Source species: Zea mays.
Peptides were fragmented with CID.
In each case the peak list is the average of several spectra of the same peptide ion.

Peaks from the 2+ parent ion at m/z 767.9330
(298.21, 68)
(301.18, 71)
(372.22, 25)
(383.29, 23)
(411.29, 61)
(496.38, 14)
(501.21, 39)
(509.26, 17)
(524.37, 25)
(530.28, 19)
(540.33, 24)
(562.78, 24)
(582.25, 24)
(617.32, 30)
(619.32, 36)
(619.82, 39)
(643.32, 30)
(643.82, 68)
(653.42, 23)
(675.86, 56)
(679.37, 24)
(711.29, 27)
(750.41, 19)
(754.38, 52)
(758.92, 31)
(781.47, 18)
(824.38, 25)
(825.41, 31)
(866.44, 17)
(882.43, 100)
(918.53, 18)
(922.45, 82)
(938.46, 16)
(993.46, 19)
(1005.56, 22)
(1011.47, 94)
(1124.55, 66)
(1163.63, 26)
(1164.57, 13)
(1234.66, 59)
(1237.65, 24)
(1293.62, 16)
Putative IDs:
* ALLLLEGAHSSAAPGK [very high, 99%]
Elemental formula: C68H115N19O21
Monoisotopic mass: 1533.8515 Da
Intensity explained: 71%
Backbone bonds with an ion: 11 of 15
Order not fixed by the main ion series: A1-L2, S11-A12, P14-K16
Fragment assignments:
(298.21, 68) "b3"
(301.18, 71) "y3"
(372.22, 25) "y4"
(383.29, 23) "a4"
(411.29, 61) "b4"
(496.38, 14) "a5"
(501.21, 39) "?"
(509.26, 17) "?"
(524.37, 25) "b5"
(530.28, 19) "y6"
(540.33, 24) "?"
(562.78, 24) "y12++"
(582.25, 24) "?"
(617.32, 30) "y7"
(619.32, 36) "y13++"
(619.82, 39) "y13++ M+1"
(643.32, 30) "?"
(643.82, 68) "?"
(653.42, 23) "b6"
(675.86, 56) "y14++"
(679.37, 24) "?"
(711.29, 27) "?"
(750.41, 19) "?"
(754.38, 52) "y8"
(758.92, 31) "prec-H2O++"
(781.47, 18) "b8"
(824.38, 25) "?"
(825.41, 31) "y9"
(866.44, 17) "?"
(882.43, 100) "y10"
(918.53, 18) "b9"
(922.45, 82) "?"
(938.46, 16) "?"
(993.46, 19) "y11-H2O"
(1005.56, 22) "b10"
(1011.47, 94) "y11"
(1124.55, 66) "y12"
(1163.63, 26) "b12"
(1164.57, 13) "?"
(1234.66, 59) "b13"
(1237.65, 24) "y13"
(1293.62, 16) "?"